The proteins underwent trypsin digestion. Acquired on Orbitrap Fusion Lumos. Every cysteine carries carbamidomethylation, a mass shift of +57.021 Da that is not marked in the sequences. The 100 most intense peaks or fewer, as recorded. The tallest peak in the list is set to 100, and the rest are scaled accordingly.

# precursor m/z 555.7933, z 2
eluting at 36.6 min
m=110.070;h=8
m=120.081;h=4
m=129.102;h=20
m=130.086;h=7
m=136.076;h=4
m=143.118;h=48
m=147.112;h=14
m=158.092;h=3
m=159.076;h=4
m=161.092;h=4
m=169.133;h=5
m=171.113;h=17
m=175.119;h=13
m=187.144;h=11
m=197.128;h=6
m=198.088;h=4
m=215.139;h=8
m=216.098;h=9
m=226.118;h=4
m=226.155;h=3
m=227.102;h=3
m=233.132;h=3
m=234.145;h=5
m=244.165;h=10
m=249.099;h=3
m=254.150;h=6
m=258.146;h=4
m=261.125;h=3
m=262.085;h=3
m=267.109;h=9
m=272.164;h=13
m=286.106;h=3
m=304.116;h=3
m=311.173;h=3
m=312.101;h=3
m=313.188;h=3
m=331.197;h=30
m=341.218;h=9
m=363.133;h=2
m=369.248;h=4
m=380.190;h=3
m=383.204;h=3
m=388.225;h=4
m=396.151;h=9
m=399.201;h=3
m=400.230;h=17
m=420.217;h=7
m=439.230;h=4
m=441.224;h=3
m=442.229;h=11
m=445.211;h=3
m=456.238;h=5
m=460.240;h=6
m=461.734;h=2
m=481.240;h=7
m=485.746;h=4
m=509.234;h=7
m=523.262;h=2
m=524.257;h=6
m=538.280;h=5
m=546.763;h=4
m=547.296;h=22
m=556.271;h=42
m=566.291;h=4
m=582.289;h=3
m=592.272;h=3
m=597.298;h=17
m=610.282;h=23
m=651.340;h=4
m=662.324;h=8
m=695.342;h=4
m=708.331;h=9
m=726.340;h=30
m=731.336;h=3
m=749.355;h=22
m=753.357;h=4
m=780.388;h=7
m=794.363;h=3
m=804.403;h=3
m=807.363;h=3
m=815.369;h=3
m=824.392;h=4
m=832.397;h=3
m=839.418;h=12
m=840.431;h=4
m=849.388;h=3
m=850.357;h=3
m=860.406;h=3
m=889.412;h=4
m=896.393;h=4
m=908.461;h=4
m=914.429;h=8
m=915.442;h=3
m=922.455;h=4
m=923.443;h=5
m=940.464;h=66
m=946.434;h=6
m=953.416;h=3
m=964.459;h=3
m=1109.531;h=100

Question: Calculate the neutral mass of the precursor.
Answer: A neutral mass of 1109.572 Da follows from (m/z − 1.00728) × 2.

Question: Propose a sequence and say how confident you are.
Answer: GITLEHEPSK
Conf.: very high, 99%

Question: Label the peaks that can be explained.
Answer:
m/z 147.11: y1
m/z 234.15: y2
m/z 331.20: y3
m/z 460.24: y4
m/z 597.30: y5
m/z 726.34: y6
m/z 839.42: y7
m/z 420.22: y7^2
m/z 940.46: y8
m/z 171.11: b2
m/z 272.16: b3
m/z 651.34: b6
m/z 780.39: b7
m/z 439.23: b8^2
m/z 964.46: b9
m/z 129.10: y1-H2O
m/z 130.09: y1-NH3
m/z 313.19: y3-H2O
m/z 442.23: y4-H2O
m/z 708.33: y6-H2O
m/z 922.46: y8-H2O
m/z 923.44: y8-NH3
m/z 461.73: y8-H2O^2
m/z 254.15: b3-H2O
m/z 143.12: a2
m/z 244.17: a3
m/z 187.14: int(IT-CO)
m/z 197.13: int(IT-H2O)
m/z 215.14: int(IT)
m/z 227.10: int(EP)
m/z 249.10: int(EH-H2O)
m/z 267.11: int(EH)
m/z 380.19: int(LEH)
m/z 396.15: int(EHE)
m/z 481.24: int(TLEH)
m/z 509.23: int(LEHE)
m/z 110.07: immonium H
Probable second peptide in the scan: TGGM(ox)SDFPQR (2+), giving b2 159.08, y1 175.12, b3 216.10, b4 363.13, y3 400.23, y4 547.30, y5 662.32, y6 749.36, y7 896.39, y8 953.42